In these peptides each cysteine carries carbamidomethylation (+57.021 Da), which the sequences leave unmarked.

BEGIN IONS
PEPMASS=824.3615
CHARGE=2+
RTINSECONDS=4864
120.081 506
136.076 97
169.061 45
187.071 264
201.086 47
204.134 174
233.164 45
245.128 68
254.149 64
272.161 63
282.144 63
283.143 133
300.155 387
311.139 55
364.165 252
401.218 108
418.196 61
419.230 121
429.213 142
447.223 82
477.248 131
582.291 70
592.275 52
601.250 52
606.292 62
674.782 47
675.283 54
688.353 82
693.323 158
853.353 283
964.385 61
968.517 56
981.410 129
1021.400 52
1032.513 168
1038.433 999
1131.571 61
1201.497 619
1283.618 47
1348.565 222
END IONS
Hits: {"EGLFYGQCSELCGK": "very strong, 99%"}
Modified residues: only the fixed ones | Calculated monoisotopic mass: 1646.7069 Da | Explained intensity: 86% | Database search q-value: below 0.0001 | Neutral mass: 1646.708 Da
Interpreted peaks: 204.13 -> y2 +GK, 364.17 -> y3 +C, 477.25 -> y4 +L, 606.29 -> y5 +E, 693.32 -> y6 +S, 853.35 -> y7 +C, 981.41 -> y8 +Q, 1038.43 -> y9 +G, 1201.50 -> y10 +Y, 601.25 -> y10^2, 1348.57 -> y11 +F, 674.78 -> y11^2, 187.07 -> b2 +EG, 300.16 -> b3 +L, 447.22 -> b4 +F, 964.39 -> y8-NH3, 1021.40 -> y9-NH3, 169.06 -> b2-H2O, 282.14 -> b3-H2O, 429.21 -> b4-H2O, 592.28 -> b5-H2O, 272.16 -> a3, 419.23 -> a4, 283.14 -> int(FY-CO), 311.14 -> int(FY), 120.08 -> F immonium, 136.08 -> Y immonium, 675.28 -> y11^2+i

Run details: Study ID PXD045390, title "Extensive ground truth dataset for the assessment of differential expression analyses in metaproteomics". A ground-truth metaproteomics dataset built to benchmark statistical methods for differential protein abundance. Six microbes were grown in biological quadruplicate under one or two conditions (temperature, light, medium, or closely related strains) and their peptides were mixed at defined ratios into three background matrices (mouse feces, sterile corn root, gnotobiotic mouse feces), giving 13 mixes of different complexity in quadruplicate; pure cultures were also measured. Protein digestion was performed with trypsin. Fragmentation by HCD; spectra measured on Orbitrap Exploris 480.